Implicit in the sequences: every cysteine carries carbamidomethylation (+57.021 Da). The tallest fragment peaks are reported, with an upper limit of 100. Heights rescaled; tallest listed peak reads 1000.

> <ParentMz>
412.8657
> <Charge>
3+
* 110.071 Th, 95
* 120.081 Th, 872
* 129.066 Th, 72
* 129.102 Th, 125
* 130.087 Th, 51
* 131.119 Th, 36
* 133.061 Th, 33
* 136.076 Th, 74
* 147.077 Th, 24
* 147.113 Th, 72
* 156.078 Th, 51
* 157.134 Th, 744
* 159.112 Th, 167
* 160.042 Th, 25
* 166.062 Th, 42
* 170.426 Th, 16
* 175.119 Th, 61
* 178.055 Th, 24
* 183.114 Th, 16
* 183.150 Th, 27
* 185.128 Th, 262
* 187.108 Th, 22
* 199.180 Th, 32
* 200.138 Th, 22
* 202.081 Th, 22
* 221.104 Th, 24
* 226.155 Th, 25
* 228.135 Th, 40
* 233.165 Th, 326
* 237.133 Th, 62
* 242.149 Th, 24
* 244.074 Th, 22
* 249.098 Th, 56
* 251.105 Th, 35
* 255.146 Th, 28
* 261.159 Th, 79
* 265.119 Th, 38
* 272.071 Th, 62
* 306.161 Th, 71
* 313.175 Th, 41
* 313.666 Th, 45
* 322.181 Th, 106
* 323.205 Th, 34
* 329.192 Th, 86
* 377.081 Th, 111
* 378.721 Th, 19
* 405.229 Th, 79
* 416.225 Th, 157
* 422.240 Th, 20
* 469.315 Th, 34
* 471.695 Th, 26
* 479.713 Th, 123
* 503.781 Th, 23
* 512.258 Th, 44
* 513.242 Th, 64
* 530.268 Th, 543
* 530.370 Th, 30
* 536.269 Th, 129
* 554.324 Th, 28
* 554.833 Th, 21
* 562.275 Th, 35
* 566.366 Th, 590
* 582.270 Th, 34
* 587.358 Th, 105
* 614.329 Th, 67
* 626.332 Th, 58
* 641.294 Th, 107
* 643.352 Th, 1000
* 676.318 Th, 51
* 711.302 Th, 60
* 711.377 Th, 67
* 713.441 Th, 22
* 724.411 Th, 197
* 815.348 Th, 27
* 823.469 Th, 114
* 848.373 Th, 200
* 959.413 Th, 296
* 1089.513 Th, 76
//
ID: FIQHECFQK, probability 95%
Modified residues: only the fixed ones; Chemical formula: C56H81N15O15S; Calculated mass: 1235.5757 Da; Error: -0.4 ppm; Bonds covered: 6 of 8; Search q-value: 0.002; Protein match: Plakophilin-2 (PKP2, Q99959); Location: 376-384; Protein's organism: Homo sapiens; Observed mass: 1235.575 Da; Termini: one end was not made by the enzyme; Stretches of unproven order: H4-E5, F7-Q8
Fragment assignments:
110.071: immonium H
120.081: immonium F
129.102: y1-18
130.087: y1-17
147.113: y1
233.165: a2
261.159: b2
422.240: y3
479.713: y7-18^2
582.270: y4
815.348: b6
848.373: y6
959.413: y7-17
1089.513: y8

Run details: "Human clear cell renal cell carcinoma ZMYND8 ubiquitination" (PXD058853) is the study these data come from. In terms of species, the sample is from Homo sapiens. The proteins were cleaved with trypsin. The measurements were made on LTQ Orbitrap Elite. Charge deconvolution was applied to those fragments whose charge was readable.